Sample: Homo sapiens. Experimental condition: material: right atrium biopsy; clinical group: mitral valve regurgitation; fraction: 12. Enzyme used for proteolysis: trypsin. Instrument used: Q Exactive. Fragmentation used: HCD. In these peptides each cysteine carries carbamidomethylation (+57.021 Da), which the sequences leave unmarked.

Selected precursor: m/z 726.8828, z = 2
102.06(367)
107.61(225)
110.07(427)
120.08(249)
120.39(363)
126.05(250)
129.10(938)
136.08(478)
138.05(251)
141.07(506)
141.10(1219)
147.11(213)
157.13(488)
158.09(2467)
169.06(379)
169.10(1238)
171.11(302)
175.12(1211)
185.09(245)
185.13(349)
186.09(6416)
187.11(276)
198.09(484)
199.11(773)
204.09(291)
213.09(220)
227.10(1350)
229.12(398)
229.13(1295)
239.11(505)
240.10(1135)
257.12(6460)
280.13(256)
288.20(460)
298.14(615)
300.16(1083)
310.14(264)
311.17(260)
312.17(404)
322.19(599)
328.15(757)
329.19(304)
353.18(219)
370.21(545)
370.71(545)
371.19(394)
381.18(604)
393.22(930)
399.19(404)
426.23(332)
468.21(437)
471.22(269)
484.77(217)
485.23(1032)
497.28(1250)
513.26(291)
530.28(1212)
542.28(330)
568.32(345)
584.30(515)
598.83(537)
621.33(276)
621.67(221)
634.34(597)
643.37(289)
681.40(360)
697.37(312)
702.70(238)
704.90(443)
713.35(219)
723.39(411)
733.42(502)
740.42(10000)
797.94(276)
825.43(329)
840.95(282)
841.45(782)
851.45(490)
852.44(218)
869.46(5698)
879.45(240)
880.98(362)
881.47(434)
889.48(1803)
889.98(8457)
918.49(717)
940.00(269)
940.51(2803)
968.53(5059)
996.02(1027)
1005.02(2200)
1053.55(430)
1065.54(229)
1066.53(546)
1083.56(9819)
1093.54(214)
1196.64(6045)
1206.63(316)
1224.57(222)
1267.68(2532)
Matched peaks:
m/z 175.12: y1 +R
m/z 322.19: y2 +F
m/z 393.22: y3 +A
m/z 530.28: y4 +H
m/z 643.37: y5 +I
m/z 740.42: y6 +P
m/z 370.71: y6++
m/z 869.46: y7 +E
m/z 968.53: y8 +V
m/z 484.77: y8++
m/z 1083.56: y9 +D
m/z 542.28: y9++
m/z 1196.64: y10 +L
m/z 598.83: y10++
m/z 1267.68: y11 +A
m/z 634.34: y11++
m/z 186.09: b2 +NA
m/z 257.12: b3 +A
m/z 370.21: b4 +L
m/z 485.23: b5 +D
m/z 584.30: b6 +V
m/z 713.35: b7 +E
m/z 513.26: y4-NH3
m/z 723.39: y6-NH3
m/z 851.45: y7-H2O
m/z 426.23: y7-H2O++
m/z 1065.54: y9-H2O
m/z 1066.53: y9-NH3
m/z 169.06: b2-NH3
m/z 239.11: b3-H2O
m/z 240.10: b3-NH3
m/z 353.18: b4-NH3
m/z 468.21: b5-NH3
m/z 158.09: a2
m/z 229.13: a3
m/z 157.13: AL-CO internal
m/z 185.13: AL internal
m/z 199.11: EP-CO internal
m/z 227.10: EP internal
m/z 229.12: LD internal
m/z 300.16: ALD internal
m/z 371.19: AALD internal
m/z 102.06: immonium E
m/z 110.07: immonium H
m/z 120.08: immonium F
Call: NAALDVEPIHAFR, 0.99
Chemical formula: C65H101N19O19
Calculated mass: 1451.7521 Da
Error: -0.7 ppm
Bonds covered: 11 of 12
Organism: Homo sapiens
Observed mass: 1451.751 Da
Order not fixed by the main ion series: N1-A2
Likely also present: APETPSENLRTGLELAPAPGR, 3+, precursor 726.05. Ions: b2 169.10, b3 298.14, y3 329.19, b4 399.19, y5 497.28, y6 568.32, y7 681.40